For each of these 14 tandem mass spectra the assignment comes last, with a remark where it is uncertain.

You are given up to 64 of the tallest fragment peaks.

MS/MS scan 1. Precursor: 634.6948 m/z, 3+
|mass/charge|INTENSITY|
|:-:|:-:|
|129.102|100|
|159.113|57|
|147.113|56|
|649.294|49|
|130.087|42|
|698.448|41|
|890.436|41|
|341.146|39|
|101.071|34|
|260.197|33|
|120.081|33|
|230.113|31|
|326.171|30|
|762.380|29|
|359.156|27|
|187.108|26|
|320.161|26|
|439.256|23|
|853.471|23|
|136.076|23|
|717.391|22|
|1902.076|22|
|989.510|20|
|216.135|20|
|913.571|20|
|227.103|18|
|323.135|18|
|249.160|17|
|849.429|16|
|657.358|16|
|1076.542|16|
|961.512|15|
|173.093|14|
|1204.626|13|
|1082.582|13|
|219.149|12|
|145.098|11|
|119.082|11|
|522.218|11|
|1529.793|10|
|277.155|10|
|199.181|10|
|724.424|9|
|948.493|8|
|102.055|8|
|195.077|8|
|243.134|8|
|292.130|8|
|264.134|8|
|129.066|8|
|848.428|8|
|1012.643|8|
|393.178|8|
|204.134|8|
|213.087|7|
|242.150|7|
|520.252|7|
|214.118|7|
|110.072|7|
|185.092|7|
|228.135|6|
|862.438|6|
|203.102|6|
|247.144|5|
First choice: RE(+14.02)GYELQVSKPEVIIK
Match probability: 50%
Alternative assignments: R(+14.02)EGYELQVSKPEVIIK (35%)
The fragments leave the site open.
Fragment annotation for the leading candidate: imm Q = 101.071, imm E = 102.055, y1-H2O = 129.102, y1-NH3 = 130.087, imm Y = 136.076, y1 = 147.113, y2 = 260.197, PEV internal = 326.171, PEVI internal = 439.256, b4 = 520.252, b5 = 649.294, y6 = 698.448, b6 = 762.380, a7 = 862.438, b7 = 890.436, y8 = 913.571, a8 = 961.512, b8 = 989.510, y9 = 1012.643, b9 = 1076.542, b10 = 1204.626, b13 = 1529.793, precursor = 1902.076

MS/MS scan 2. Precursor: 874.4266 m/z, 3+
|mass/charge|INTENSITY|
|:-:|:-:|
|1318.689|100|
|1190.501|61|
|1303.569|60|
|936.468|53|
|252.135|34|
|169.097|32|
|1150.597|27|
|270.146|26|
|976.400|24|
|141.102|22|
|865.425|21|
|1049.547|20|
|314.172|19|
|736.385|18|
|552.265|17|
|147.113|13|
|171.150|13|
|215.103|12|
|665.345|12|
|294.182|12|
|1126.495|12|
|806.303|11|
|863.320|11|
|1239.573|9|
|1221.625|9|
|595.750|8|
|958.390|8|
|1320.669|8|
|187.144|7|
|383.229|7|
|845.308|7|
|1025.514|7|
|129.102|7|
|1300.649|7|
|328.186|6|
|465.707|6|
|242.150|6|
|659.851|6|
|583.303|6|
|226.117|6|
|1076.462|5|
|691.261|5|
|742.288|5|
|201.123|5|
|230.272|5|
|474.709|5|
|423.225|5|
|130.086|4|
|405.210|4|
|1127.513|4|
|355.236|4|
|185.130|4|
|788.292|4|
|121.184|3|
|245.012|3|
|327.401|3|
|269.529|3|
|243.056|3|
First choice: EERM(+15.99)EN(+0.98)GIVDLPATLAEALEEFK
Match probability: 98%
Fragment annotation: y1-H2O = 129.102, y1-NH3 = 130.086, PA-CO internal = 141.102, y1 = 147.113, PA internal = 169.097, LA internal = 185.130, VD internal = 215.103, PAT-H2O internal = 252.135, PAT internal = 270.146, y2 = 294.182, LAE internal = 314.172, IVD internal = 328.186, LPAT internal = 383.229, y3-H2O = 405.210, y3 = 423.225, y4 = 552.265, PATLAE internal = 583.303, b10^2+ = 595.750, y12^2+ = 659.851, y5 = 665.345, b5 = 691.261, y6 = 736.385, b6-H2O = 788.292, b6 = 806.303, b7-H2O = 845.308, b7 = 863.320, y7 = 865.425, y8 = 936.468, b8-H2O = 958.390, b8 = 976.400, y9 = 1049.547, b10-CH4SO = 1126.495, y10 = 1150.597, b10 = 1190.501, y11 = 1221.625, b11 = 1303.569, y12 = 1318.689

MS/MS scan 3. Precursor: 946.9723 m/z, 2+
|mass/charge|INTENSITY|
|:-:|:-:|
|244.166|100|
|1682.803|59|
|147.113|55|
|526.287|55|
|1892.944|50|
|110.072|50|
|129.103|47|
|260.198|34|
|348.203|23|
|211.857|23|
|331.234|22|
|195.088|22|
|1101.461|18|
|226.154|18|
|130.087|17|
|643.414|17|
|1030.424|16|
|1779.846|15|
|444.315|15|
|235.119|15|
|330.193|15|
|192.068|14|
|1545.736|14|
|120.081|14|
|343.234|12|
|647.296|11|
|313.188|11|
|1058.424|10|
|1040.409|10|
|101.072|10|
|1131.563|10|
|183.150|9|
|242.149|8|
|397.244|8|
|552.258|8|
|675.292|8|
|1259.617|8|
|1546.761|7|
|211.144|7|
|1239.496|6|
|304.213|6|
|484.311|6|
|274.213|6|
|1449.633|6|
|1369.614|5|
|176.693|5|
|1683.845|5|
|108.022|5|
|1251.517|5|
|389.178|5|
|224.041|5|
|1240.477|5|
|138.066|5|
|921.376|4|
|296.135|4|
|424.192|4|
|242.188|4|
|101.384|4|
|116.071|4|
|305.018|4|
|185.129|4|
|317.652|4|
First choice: unknown

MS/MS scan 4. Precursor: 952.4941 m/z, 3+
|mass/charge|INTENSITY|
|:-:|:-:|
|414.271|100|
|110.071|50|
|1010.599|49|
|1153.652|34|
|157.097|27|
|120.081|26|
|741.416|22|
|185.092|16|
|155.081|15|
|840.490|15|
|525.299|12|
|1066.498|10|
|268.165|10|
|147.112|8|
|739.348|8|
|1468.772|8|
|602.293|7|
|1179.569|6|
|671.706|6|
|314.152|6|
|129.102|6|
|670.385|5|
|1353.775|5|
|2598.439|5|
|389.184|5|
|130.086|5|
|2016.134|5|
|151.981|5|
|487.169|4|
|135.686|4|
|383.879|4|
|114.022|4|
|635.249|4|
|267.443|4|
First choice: SPFGGGVHTPELHADSLE(+14.02)GLVAQQPGIK
Match probability: 90%
Fragment annotation: imm H = 110.071, imm F = 120.081, y1-H2O = 129.102, y1-NH3 = 130.086, y1 = 147.112, PG internal = 155.081, a2 = 157.097, b2 = 185.092, PGI internal = 268.165, b3-H2O = 314.152, b4 = 389.184, y4 = 414.271, y5-NH3 = 525.299, b7 = 602.293, y6 = 670.385, b8 = 739.348, y7 = 741.416, y8 = 840.490, y10 = 1010.599, b11 = 1066.498, y11 = 1153.652, b12 = 1179.569, y13 = 1353.775, y14 = 1468.772

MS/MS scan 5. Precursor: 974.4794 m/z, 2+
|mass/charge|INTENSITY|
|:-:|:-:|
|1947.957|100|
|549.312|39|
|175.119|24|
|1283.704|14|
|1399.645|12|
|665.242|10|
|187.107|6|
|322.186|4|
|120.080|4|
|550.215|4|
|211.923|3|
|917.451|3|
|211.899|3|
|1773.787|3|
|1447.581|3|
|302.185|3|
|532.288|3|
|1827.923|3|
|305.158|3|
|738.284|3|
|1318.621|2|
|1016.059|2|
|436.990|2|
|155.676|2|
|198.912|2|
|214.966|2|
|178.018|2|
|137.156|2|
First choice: DVQGQDVLFFIDNIFR and a sodium ion in place of a proton (+21.982 Da), position not fixed by the fragments
Match probability: 40%
Fragment annotation: imm F = 120.080, y1 = 175.119, y2-NH3 = 305.158, y2 = 322.186, y4-NH3 = 532.288, y4 = 549.312, b5 = 550.215, b6 = 665.242, y10 = 1283.704, b12 = 1399.645, precursor = 1947.957

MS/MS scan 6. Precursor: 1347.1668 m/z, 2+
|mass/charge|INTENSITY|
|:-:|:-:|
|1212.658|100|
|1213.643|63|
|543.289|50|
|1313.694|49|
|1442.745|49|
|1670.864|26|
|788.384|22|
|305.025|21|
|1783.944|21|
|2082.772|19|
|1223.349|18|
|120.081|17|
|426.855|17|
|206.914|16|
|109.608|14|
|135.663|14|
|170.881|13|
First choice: SFLDENGFLDIETPILTGSTPE(+14.02)GAR
Match probability: 35%
Fragment annotation: imm F = 120.081, y5 = 543.289, y8 = 788.384, y12 = 1212.658, y13 = 1313.694, y14 = 1442.745, y16 = 1670.864, y17 = 1783.944

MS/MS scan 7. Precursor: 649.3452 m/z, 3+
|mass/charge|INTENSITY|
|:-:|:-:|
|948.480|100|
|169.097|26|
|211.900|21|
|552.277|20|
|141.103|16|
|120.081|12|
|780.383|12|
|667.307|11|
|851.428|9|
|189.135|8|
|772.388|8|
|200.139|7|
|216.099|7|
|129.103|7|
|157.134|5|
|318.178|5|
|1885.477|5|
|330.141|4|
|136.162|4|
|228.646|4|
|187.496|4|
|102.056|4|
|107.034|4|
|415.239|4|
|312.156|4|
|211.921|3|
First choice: unidentified

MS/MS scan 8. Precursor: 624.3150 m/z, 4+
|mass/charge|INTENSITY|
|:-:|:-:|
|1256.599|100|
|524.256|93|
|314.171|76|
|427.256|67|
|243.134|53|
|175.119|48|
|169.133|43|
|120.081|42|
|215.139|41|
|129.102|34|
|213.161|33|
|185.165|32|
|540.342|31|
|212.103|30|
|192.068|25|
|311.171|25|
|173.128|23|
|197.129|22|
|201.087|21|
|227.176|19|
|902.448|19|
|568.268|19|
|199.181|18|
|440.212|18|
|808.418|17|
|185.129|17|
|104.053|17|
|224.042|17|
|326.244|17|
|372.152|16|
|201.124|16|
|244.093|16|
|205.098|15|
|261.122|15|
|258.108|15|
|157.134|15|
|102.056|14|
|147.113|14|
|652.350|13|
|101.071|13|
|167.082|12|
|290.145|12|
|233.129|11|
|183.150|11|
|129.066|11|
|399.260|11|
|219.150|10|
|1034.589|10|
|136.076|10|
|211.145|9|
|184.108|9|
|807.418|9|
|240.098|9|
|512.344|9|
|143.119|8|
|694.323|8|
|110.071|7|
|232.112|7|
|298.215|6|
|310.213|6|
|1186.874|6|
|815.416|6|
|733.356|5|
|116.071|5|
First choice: IEALLPVNEQMPNE(+14.02)SYKPHDR
Match probability: 85%
Fragment annotation: imm Q = 101.071, imm E = 102.056, imm M = 104.053, imm H = 110.071, imm Y = 136.076, AL-CO internal = 157.134, PV-CO internal = 169.133, y1 = 175.119, LP-CO internal = 183.150, PN-CO internal = 184.108, AL internal = 185.129, PV internal = 197.129, LL-CO internal = 199.181, EA internal = 201.087, y3-H2O^2+ = 205.098, LP internal = 211.145, PN internal = 212.103, a2 = 215.139, LL internal = 227.176, EQ-H2O internal = 240.098, b2 = 243.134, NE internal = 244.093, EQ internal = 258.108, y2 = 290.145, ALL internal = 298.215, LPV internal = 310.213, PVN internal = 311.171, b3 = 314.171, NEQ internal = 372.152, a4 = 399.260, b4 = 427.256, PVNE internal = 440.212, a5 = 512.344, y4 = 524.256, b5 = 540.342, PVNEQ internal = 568.268, y5 = 652.350, y11^2+ = 694.323, PNE(+14.02)SYK internal = 733.356, y6 = 815.416, y7 = 902.448, y10 = 1256.599

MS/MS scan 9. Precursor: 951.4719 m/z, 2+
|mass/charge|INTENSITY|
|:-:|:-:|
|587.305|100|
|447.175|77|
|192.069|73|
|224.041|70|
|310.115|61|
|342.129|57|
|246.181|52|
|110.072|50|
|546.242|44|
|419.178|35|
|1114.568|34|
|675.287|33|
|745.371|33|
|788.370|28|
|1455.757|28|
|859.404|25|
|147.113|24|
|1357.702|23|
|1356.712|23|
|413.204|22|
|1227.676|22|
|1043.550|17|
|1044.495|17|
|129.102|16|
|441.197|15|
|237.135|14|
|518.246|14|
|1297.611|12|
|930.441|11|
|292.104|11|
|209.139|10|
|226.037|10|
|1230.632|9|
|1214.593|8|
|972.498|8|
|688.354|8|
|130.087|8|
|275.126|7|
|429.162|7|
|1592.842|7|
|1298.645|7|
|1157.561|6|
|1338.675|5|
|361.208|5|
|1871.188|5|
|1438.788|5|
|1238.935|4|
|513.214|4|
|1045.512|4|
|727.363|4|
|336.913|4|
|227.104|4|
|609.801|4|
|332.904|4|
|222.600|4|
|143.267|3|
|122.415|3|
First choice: no confident match

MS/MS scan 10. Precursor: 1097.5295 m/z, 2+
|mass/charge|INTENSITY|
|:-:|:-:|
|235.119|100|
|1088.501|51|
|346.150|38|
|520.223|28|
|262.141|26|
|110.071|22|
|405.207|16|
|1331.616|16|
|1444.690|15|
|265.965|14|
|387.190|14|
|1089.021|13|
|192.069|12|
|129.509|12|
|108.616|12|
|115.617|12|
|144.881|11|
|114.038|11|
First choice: no peptide assigned

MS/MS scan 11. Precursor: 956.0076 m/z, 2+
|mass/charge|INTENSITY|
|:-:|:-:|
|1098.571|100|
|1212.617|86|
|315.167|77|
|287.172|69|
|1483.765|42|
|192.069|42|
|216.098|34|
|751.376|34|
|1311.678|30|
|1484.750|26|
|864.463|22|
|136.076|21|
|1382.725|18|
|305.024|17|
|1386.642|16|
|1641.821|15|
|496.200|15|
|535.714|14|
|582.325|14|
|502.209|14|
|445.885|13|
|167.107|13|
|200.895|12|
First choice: SAGVITAVNPHLGYE(+14.02)AAAR
Match probability: 75%
Alternative assignments: SAGVITAVNPHLGYEAAAR(+14.02) (5%)
The fragments leave the site open.
Fragment annotation for the leading candidate: imm Y = 136.076, b3 = 216.098, a4 = 287.172, b4 = 315.167, b7-H2O = 582.325, y7 = 751.376, y8 = 864.463, y10 = 1098.571, y11 = 1212.617, y12 = 1311.678, y13 = 1382.725, y14 = 1483.765

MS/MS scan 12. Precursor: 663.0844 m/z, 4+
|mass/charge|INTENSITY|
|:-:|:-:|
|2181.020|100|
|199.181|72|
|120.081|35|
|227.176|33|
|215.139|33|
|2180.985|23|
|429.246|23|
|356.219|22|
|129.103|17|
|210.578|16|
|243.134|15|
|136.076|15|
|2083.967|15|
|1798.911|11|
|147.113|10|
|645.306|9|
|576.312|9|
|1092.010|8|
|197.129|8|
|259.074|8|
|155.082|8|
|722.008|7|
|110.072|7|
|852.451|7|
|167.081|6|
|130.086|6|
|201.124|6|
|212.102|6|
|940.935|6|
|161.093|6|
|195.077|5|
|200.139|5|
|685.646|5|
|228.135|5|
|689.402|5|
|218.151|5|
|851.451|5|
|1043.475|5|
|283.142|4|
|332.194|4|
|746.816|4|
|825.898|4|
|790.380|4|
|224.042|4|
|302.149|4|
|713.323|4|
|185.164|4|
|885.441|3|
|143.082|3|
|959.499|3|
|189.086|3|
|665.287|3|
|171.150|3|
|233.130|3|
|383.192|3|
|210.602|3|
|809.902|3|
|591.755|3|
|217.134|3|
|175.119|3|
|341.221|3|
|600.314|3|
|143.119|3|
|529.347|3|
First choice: LIEIPGFSC(+71.04)VKPEGAFYLFPNAK and a potassium ion in place of a proton (+37.956 Da), position not fixed by the fragments
Match probability: 40%
Fragment annotation: imm F = 120.081, y1-H2O = 129.103, y1-NH3 = 130.086, imm Y = 136.076, y1 = 147.113, PG internal = 155.082, a2 = 199.181, y2-H2O = 200.139, y2-NH3 = 201.124, PN internal = 212.102, IE-CO internal = 215.139, y2 = 218.151, b2 = 227.176, IE internal = 243.134, PNA internal = 283.142, PGF internal = 302.149, y3 = 332.194, b3 = 356.219, y4 = 429.246, y5 = 576.312, y6 = 689.402, b14^2+ = 790.380, y14^2+ = 809.902, b15^2+ = 825.898, y7 = 852.451, y18 = 2083.967, y19 = 2181.020

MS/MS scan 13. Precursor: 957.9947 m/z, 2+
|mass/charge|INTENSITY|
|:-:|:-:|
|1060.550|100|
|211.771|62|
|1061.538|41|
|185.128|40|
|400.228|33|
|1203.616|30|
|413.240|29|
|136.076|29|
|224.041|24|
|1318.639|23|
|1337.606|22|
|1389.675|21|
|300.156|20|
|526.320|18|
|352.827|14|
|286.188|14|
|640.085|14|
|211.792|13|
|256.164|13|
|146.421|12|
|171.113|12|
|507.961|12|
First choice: IAVELADE(+14.02)PIFTSDNPR(+14.02)
Match probability: 80%
Fragment annotation: AV internal = 171.113, b2 = 185.128, y2 = 286.188, AVE internal = 300.156, y3 = 400.228, b4 = 413.240, b5 = 526.320, y9 = 1060.550, y10 = 1203.616, y11 = 1318.639, y12 = 1389.675

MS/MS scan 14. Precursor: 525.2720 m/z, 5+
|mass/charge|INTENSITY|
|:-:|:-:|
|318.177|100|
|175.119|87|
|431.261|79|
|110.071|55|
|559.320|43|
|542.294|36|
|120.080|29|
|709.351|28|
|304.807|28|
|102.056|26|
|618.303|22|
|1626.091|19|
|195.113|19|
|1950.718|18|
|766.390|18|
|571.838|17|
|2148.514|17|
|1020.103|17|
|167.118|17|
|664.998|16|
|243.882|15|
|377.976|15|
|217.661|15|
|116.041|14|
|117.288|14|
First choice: LRFDFSHFGQVTKEELEQIE(+14.02)R
Match probability: 40%
Fragment annotation: imm E = 102.056, imm H = 110.071, imm F = 120.080, y1 = 175.119, y2 = 318.177, y3 = 431.261, y4-NH3 = 542.294, y4 = 559.320, b10^2+ = 618.303, b12-H2O^2+ = 709.351, b6 = 766.390

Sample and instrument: The analysed material came from Bacillus subtilis subsp. subtilis str. 168. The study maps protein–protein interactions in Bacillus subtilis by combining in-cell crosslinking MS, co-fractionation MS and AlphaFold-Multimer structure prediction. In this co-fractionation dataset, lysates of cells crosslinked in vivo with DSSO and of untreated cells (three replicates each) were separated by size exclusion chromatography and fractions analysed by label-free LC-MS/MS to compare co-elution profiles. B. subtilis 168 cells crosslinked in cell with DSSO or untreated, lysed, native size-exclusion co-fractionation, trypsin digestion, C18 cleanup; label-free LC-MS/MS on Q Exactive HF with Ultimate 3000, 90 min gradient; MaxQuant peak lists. The digesting enzyme was trypsin.